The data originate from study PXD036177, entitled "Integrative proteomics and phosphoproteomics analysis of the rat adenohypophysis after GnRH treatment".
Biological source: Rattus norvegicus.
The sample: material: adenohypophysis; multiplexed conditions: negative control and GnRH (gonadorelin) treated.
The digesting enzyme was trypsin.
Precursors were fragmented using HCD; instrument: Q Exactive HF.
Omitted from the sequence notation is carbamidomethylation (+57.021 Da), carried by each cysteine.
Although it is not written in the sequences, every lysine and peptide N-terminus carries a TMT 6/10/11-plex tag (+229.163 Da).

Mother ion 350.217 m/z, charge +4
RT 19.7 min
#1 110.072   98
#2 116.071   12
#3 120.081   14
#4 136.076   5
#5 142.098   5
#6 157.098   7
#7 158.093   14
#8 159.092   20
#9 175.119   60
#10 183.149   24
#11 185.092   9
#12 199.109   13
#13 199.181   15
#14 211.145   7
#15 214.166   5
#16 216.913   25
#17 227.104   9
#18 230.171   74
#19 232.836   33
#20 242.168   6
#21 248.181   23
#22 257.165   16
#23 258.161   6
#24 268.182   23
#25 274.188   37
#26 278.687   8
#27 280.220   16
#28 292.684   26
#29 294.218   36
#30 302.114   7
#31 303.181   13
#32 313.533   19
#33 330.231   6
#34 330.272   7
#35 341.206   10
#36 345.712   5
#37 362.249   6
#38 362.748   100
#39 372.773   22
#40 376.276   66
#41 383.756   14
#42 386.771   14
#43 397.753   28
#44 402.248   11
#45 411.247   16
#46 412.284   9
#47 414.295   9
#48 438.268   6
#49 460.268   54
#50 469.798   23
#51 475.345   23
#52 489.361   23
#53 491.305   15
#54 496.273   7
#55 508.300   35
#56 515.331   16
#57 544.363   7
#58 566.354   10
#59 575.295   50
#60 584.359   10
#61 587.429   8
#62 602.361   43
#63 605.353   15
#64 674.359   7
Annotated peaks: y1 +R 175.119; y2 +V 274.188; y3 +W 460.268; y4 +D 575.295; y5 +V 674.359; b1 +K 587.429; b1^2 294.218; b2^2 +H 362.748; b2^3 242.168; b3^2 +V 412.284; b4^2 +D 469.798; b4^3 313.533; y1-NH3 158.093; p-H2O^4 345.712; int. DW 302.114; immonium H 110.072; immonium W 159.092; cleaved tag 230.171
Rank 1: KHVDWVR
Conf.: 99%
Competing matches: -
Formula: C59[13C]8H106N16[15N]2O14 | Calculated monoisotopic mass: 1396.8345 Da | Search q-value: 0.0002 | Protein: Adenylyl cyclase-associated protein 1 (Cap1, Q08163) | Residues: 177-183 | Protein's organism: Rattus norvegicus | Residues the ladder does not order: none